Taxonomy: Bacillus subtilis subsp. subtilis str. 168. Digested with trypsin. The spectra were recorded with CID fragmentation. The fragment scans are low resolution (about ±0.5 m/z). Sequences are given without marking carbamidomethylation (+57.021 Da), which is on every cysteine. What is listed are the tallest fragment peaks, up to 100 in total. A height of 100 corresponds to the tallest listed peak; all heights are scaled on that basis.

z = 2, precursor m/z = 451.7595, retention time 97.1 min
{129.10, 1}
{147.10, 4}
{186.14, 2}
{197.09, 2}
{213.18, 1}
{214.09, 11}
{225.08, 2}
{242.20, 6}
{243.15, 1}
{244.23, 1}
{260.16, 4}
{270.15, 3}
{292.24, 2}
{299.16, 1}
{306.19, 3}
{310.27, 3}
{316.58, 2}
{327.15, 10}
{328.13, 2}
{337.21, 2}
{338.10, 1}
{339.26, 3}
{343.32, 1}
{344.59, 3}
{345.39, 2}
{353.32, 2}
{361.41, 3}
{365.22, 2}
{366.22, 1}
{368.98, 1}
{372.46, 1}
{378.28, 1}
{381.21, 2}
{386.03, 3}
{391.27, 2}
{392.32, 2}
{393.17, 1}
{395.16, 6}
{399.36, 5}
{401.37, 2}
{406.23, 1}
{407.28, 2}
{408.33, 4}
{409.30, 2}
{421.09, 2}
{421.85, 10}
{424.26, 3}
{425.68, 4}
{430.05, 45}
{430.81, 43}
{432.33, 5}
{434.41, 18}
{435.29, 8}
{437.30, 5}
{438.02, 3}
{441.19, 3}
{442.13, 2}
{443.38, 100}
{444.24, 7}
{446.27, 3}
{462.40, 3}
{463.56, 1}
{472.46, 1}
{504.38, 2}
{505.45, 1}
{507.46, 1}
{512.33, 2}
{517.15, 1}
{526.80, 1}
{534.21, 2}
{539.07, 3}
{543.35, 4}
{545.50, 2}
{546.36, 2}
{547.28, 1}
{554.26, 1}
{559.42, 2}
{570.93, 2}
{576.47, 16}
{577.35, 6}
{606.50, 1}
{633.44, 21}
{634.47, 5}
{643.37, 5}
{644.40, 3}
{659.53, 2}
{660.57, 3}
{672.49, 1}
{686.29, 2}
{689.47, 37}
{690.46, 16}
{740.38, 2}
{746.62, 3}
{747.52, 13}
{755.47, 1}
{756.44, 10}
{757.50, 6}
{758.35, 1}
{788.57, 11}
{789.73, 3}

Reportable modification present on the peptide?
Yes. Present: carbamylation on the N-terminus.

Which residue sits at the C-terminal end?
K, lysine.

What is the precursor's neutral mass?
M = (m/z − 1.00728) × 2 = 901.504 Da.

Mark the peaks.
y1 +K at 147.10, y2 +I at 260.16, y3 +M at 391.27, y4 +A at 462.40, y5 +N at 576.47, y6 +I at 689.47, y7 +V at 788.57, b2 +[+43.0058]-AV at 214.09, b3 +I at 327.15, b4 +N at 441.19, b5 +A at 512.33, b6 +M at 643.37, b7 +I at 756.44, y2-18 at 242.20, y5-17 at 559.42, b4-17 at 424.26, a2 at 186.14, y5 M+1 at 577.35, y6 M+1 at 690.46, b7 M+1 at 757.50, y7 M+1 at 789.73

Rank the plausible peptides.
[+43.0058]-AVINAMIK - 0.85; other - 0.15

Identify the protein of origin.
GTP cyclohydrolase 1 type 2 homolog (yqfO, P54472), residues 215 to 222.

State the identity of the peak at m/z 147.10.
What appears at m/z 147.10 is y1, namely the last residue (K), charge 1+.

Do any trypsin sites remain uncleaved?
No missed cleavages.